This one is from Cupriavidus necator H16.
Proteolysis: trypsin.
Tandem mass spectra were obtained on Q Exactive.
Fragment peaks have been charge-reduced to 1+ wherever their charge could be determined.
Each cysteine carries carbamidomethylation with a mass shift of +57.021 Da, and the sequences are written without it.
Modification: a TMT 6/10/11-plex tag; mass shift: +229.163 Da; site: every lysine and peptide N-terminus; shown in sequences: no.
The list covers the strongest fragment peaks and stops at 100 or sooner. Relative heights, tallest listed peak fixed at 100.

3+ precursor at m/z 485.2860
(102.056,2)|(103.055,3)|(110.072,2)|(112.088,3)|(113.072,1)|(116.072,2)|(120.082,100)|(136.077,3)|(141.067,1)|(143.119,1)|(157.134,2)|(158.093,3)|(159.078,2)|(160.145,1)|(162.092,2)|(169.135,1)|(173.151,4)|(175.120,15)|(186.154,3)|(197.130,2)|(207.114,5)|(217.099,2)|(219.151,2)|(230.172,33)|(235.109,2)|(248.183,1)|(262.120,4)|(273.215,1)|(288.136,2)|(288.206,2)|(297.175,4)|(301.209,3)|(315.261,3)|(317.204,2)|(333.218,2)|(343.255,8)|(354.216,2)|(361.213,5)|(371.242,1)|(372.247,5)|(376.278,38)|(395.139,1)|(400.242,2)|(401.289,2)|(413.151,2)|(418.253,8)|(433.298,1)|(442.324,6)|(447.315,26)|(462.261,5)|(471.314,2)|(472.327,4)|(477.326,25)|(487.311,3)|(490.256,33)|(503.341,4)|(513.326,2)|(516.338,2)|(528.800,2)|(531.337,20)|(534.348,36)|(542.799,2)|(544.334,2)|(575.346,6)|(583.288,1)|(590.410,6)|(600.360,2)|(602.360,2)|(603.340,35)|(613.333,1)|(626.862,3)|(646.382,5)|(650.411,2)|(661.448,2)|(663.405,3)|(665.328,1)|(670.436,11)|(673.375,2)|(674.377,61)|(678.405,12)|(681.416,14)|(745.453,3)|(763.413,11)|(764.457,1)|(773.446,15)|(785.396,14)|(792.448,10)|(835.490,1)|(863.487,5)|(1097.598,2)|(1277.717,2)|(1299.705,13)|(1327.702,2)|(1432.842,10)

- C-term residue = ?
  Lysine (K).

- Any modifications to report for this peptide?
  Negative.

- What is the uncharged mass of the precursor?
  1452.836 Da; that is (m/z − 1.00728) times 3.

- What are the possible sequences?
  MEIAVFSAK (0.99)

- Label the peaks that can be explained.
  immonium E 102.056; immonium F 120.082; internal SA-H2O 141.067; internal SA 159.078; internal FS-CO 207.114; internal FS-H2O 217.099; cleaved tag 230.172; internal FS 235.109; a1 333.218; b1 361.213; y1 376.278; y2 447.315; a2 462.261; b2 490.256; y3-H2O 516.338; y3 534.348; a3 575.346; b3 603.340; a4 646.382; y4-H2O 663.405; b4 674.377; y4 681.416; a5 745.453; b5 773.446

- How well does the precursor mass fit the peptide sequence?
  With a calculated m/z of 485.2878, the error comes to -3.7 ppm.